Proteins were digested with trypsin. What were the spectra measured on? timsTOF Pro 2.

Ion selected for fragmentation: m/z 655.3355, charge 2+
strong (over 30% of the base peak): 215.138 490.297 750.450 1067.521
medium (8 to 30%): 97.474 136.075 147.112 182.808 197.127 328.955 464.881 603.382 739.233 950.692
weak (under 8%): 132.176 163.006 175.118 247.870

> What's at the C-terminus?
Arginine (R)

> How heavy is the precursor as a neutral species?
Take the m/z, subtract 1.00728, multiply what remains by 2, and you get 1308.656 Da.

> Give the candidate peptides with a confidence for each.
ELSDDFITTIR
Estimated probability: 0.99

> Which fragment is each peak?
175.118 = y1, 215.138 = a2, 490.297 = y4, 603.382 = y5, 750.450 = y6, 1067.521 = y9

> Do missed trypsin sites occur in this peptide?
Count: 0.

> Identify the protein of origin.
Importin N-terminal domain-containing protein (GSPATT00013448001, A0D4N4), residues 192 to 202.